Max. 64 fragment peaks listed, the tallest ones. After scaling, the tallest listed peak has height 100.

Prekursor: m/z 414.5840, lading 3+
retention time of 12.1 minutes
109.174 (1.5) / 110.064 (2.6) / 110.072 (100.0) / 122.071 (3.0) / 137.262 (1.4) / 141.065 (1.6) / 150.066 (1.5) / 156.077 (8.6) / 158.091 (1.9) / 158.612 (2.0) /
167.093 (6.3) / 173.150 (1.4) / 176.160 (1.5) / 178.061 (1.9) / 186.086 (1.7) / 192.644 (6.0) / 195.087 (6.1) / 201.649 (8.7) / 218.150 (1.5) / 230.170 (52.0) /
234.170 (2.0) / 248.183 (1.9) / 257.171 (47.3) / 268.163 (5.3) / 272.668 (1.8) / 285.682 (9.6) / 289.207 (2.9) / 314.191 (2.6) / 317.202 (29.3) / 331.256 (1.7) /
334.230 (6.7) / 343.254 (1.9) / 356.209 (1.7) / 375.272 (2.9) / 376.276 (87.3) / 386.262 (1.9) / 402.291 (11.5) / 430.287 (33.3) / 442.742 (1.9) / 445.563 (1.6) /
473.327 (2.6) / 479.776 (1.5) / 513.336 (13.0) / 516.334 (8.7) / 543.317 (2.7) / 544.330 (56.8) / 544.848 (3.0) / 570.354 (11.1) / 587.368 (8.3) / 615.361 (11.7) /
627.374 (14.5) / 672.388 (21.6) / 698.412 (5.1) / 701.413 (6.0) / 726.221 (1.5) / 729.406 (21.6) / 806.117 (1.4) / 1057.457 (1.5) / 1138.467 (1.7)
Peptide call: (tmt)-SINAGGHK(tmt)
Match confidence: near certain
Runners-up: none found
Chemical formula: C48[13C]8H94N14[15N]2O15 | Mass error: +0.6 ppm | Bonds covered: 7 of 7 | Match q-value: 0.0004 | Taxon: Homo sapiens
Peak labels: 110.07 (immonium H); 158.09 (int NA-28); 167.09 (int GH-28); 186.09 (int NA); 195.09 (int GH); 230.17 (tag ion); 257.17 (y2^2); 285.68 (y3^2); 289.21 (a1); 314.19 (y4^2); 317.20 (b1); 376.28 (y1); 402.29 (a2); 430.29 (b2); 513.34 (y2); 516.33 (a3); 544.33 (b3); 570.35 (y3); 587.37 (a4); 615.36 (b4); 627.37 (y4); 672.39 (b5); 698.41 (y5); 701.41 (a6); 729.41 (b6)

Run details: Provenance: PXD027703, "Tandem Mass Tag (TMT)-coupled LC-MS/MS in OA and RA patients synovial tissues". Biological source: Homo sapiens. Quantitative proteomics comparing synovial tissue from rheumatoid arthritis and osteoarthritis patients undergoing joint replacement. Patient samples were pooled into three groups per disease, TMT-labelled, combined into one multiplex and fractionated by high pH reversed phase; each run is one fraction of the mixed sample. Sample details: run type: fraction series; material: synovial tissue; mixed groups: rheumatoid arthritis pools and osteoarthritis pools; extract: high pH reversed-phase peptide fraction. Proteins were subjected to digestion with trypsin. Note that the data were acquired on Q Exactive with HCD fragmentation.